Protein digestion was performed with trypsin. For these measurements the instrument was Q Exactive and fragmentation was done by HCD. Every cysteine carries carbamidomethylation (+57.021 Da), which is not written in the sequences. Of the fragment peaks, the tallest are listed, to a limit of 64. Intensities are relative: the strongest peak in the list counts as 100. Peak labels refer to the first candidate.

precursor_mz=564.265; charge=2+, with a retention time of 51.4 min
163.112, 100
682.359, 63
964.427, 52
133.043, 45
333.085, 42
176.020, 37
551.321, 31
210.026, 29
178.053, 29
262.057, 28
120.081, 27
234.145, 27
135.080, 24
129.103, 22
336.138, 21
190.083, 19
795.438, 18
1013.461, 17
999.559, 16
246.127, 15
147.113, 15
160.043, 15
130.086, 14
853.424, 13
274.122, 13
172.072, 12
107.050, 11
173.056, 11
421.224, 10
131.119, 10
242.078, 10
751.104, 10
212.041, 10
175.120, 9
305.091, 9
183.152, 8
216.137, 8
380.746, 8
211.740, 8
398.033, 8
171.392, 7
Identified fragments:
mz,ion
682.359,y6
133.043,Imm-C(cam)
333.085,b3
551.321,y5
120.081,Imm-F
234.145,y2
129.103,y1-H2O
336.138,internal MGF
795.438,y7
147.113,y1
130.086,y1-NH3
173.056,b2
305.091,a3
216.137,y2-H2O
Best match: DGCIMGFISK
Estimated confidence: 99%
Calculated mass: 1126.5151 Da | Explained intensity: 40% | Bonds covered: 6 of 9 | Source protein: Signal transducer and activator of transcription 1-alpha/beta (STAT1, P42224) | Measured neutral mass: 1126.515 Da | Termini: one end was not made by the enzyme | Residues the ladder does not order: D1-G2, G6-I8